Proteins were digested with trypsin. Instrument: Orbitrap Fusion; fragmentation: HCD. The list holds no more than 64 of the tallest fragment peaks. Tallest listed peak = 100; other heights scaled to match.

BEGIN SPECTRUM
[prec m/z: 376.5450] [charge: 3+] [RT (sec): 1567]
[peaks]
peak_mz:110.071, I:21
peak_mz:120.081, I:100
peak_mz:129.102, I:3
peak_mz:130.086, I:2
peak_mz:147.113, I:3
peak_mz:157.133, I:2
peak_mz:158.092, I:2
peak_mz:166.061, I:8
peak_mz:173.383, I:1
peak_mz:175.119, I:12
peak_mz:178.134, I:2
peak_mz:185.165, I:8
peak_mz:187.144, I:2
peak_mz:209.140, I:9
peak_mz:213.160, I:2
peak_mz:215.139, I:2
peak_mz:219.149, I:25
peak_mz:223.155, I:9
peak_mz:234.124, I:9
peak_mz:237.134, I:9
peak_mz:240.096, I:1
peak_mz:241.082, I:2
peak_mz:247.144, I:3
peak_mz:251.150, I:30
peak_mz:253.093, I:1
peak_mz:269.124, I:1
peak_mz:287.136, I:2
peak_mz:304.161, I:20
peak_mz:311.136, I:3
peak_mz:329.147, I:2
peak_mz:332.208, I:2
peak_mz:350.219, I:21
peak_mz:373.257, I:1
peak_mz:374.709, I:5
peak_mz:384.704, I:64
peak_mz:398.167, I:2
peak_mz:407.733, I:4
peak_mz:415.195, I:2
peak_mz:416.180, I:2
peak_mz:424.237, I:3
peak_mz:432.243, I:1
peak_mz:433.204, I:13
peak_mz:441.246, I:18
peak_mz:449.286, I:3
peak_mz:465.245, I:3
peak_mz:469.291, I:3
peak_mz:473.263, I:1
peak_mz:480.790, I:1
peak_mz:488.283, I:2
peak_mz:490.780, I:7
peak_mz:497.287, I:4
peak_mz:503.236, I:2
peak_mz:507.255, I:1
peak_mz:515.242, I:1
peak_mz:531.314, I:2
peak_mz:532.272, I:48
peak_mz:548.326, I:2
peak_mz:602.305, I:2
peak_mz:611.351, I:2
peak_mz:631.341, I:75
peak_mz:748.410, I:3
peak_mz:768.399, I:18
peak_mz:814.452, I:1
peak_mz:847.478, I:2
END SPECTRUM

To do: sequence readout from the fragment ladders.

A neutral mass of 1126.613 Da follows from the precursor at m/z 376.5450 with charge 3+.

y fragments, read from the C-terminus, starting with one water and one proton (19.018):
y1 175.119: +156.101 = R
y2 304.161: +129.042 = E
y3 433.204: +129.043 = E
y4 532.272: +99.068 = V
y5 631.341: +99.069 = V
y6 768.399: +137.058 = H
MH+ exceeds the last y ion by 359.22, corresponding to residues left unassigned

We read the b series from the N-terminus, starting from a proton (1.007):
b2 247.144: +246.137 = tentatively F + V, order unknown
b4 497.287: +250.143 = tentatively H + L/I, order unknown

The complement of y 768.399 lies 113.08 from b 247.144: L/I

Sequence with mass gaps: [246.137]LHVVEER. Each L may be isoleucine.

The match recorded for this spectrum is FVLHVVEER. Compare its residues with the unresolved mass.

246.137 = FV (calculated 246.137)
The peptide's calculated mass is 1126.613 Da.

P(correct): 0.99
Peaks accounted for: 110.071 is imm H; 120.081 is imm F; 158.092 is y1-NH3+; 175.119 is y1+; 185.165 is int(VL-CO); 209.140 is int(HV-CO); 213.160 is int(VL); 219.149 is a2+; 223.155 is int(LH-CO); 237.134 is int(HV); 247.144 is b2+; 251.150 is int(LH); 287.136 is y2-NH3+; 304.161 is y2+; 350.219 is int(VLH); 384.704 is y6++; 415.195 is y3-H2O+; 416.180 is y3-NH3+; 432.243 is y7-H2O++; 433.204 is y3+; 441.246 is y7++; 449.286 is int(VLHV); 465.245 is int(HVVE); 469.291 is a4+; 490.780 is y8++; 497.287 is b4+; 515.242 is y4-NH3+; 532.272 is y4+; 631.341 is y5+; 768.399 is y6+
Another precursor seems to contribute: QEALTLVHDHLVK [z=4] - 147.113 is y1+; 329.147 is b3+; 611.351 is y5+; 748.410 is y6+; 847.478 is y7+